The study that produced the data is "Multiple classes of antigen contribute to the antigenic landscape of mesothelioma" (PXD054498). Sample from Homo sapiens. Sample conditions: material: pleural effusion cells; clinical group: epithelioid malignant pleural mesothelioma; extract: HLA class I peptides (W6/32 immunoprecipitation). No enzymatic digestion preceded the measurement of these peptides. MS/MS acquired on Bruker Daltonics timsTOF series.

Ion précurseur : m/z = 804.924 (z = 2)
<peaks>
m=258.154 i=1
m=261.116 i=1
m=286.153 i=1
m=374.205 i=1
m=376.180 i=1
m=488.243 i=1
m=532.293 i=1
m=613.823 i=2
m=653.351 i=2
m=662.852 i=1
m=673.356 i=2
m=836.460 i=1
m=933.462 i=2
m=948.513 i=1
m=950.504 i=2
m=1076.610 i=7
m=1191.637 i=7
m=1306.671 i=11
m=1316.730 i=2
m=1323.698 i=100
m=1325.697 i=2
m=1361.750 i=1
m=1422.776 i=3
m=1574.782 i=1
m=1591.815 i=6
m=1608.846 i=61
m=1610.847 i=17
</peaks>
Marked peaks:
376.18: y3 +KDN
836.46: y7
950.50: y8 +N
532.29: y9++ +I
613.82: y10++ +Y
1323.70: y11 +P
1422.78: y12 +V
286.15: b2 +WV
1361.75: b11
933.46: y8-NH3
1306.67: y11-NH3
653.35: y11-H2O++
258.15: a2
1608.85: prec
374.21: int PYI
488.24: int PYIN
673.36: int PYINGK
Possible peptides:
* WVPYINGKFKKDN 0.99
PTMs: none; Molecular formula: C77H113N19O19; Explained intensity: 81%; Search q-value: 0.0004; Protein's organism: Homo sapiens; Neutral mass: 1607.833 Da